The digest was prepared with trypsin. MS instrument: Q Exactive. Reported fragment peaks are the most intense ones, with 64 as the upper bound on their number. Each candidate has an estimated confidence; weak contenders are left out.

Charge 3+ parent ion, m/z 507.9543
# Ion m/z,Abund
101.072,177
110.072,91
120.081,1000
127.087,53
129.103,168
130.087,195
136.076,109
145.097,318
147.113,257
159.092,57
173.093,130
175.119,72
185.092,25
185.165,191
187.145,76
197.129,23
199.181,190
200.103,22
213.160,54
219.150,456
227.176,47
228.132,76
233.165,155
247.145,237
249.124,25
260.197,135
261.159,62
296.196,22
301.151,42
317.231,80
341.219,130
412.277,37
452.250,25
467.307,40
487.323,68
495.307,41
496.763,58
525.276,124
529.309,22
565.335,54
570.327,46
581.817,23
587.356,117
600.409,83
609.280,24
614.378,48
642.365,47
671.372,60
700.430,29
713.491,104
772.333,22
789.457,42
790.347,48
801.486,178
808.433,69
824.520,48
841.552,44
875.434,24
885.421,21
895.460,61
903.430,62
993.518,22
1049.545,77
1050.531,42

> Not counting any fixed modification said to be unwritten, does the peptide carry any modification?
Nope.

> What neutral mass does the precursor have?
1520.841 Da, the result of (m/z minus 1.00728) times 3.

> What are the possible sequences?
VFLLGPSHTFYLK - 99%

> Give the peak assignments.
y1	147.113
y2	260.197
y4	570.327
y5	671.372
y6	808.433
y7	895.460
y8²⁺	496.763
y9	1049.545
y9²⁺	525.276
y10²⁺	581.817
b2	247.145
y1-H2O	129.103
y1-NH3	130.087
a2	219.150
internal-PS	185.092
internal-LL-CO	199.181
internal-LL	227.176
internal-FL-CO	233.165
internal-TF	249.124
internal-FL	261.159
imm H	110.072
imm F	120.081
imm Y	136.076